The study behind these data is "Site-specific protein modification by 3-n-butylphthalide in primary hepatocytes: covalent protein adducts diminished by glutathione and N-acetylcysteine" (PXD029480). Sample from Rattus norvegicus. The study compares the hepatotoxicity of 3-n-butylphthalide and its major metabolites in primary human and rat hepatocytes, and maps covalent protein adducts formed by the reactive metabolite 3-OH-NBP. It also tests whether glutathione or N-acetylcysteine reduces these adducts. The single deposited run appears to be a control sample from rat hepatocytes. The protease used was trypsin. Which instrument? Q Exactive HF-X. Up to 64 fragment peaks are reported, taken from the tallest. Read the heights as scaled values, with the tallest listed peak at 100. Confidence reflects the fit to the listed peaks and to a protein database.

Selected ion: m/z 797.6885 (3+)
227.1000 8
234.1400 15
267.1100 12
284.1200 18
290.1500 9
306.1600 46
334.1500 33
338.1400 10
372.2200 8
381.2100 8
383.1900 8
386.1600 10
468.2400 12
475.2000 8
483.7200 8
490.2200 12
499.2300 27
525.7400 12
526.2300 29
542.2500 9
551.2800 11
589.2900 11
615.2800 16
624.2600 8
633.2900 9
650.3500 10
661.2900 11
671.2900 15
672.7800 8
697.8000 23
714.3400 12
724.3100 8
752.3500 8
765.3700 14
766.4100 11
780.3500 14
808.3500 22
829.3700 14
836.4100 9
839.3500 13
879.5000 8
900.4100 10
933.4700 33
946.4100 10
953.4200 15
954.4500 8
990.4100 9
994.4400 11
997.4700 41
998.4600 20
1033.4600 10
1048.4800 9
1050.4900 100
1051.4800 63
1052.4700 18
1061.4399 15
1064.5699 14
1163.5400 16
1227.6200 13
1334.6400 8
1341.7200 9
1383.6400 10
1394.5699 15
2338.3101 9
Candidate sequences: {"FWAHEHWGLDDPADVM[Oxidation]SFSK": "very high, 99%"}
Mods: oxidation on M16
Monoisotopic mass: 2390.0426 Da
Intensity explained: 49%
Bonds covered: 14 of 19
Organism: Rattus norvegicus
Fragment matches:
- y2+, 234.1400
- DPA internal, 284.1200
- a2+, 306.1600
- b2+, 334.1500
- y3+, 381.2100
- PADV internal, 383.1900
- y4+, 468.2400
- AHEH internal, 475.2000
- y9-H2O++, 490.2200
- y9++, 499.2300
- b8++, 526.2300
- b4+, 542.2500
- y5-CH4SO+, 551.2800
- y5+, 615.2800
- y6-CH4SO+, 650.3500
- b5+, 671.2900
- b11++, 697.8000
- y6+, 714.3400
- y7-CH4SO+, 765.3700
- a6+, 780.3500
- b6+, 808.3500
- y7+, 829.3700
- y8-CH4SO+, 836.4100
- b14++, 839.3500
- y8+, 900.4100
- b16-H2O++, 953.4200
- b7+, 994.4400
- y9+, 997.4700
- b8-H2O+, 1033.4600
- b11+, 1394.5699